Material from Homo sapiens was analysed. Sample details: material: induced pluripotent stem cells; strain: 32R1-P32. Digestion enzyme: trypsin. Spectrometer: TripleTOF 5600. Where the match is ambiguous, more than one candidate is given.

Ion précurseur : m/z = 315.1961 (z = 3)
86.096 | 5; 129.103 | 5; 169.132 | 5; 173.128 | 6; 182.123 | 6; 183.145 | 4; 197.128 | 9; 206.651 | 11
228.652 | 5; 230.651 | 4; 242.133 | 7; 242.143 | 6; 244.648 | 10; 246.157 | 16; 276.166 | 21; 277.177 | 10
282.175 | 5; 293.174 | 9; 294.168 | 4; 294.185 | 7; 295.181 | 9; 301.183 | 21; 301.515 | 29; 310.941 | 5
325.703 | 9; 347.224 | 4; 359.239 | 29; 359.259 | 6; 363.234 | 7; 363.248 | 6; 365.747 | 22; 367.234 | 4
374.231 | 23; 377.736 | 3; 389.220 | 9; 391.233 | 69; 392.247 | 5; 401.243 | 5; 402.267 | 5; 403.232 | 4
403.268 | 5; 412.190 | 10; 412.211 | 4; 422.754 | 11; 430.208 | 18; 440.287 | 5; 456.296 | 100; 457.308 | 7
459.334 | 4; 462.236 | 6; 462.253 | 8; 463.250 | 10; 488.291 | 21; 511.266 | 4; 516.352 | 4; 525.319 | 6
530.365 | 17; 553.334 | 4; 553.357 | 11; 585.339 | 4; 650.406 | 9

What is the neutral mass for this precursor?
It comes to 942.566 Da, via (m/z − 1.00728) × 3.

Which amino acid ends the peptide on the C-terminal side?
Arginine (R)

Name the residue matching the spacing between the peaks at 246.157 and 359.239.
Measured gap 113.082 versus residue mass 113.084: a match to leucine or isoleucine (L/I).

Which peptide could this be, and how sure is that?
VPPPPPIAR
Reliability: near certain

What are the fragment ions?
{"imm. L/I": 86.096, "a2": 169.132, "b2": 197.128, "y4++": 228.652, "y2": 246.157, "b3-H2O": 276.166, "y5++": 277.177, "y8+++": 282.175, "b3": 294.185, "y6++": 325.703, "y3": 359.239, "y7++": 374.231, "internal PPPP": 389.220, "b4": 391.233, "y8++": 422.754, "y4": 456.296, "b5": 488.291, "b6": 585.339, "y6": 650.406}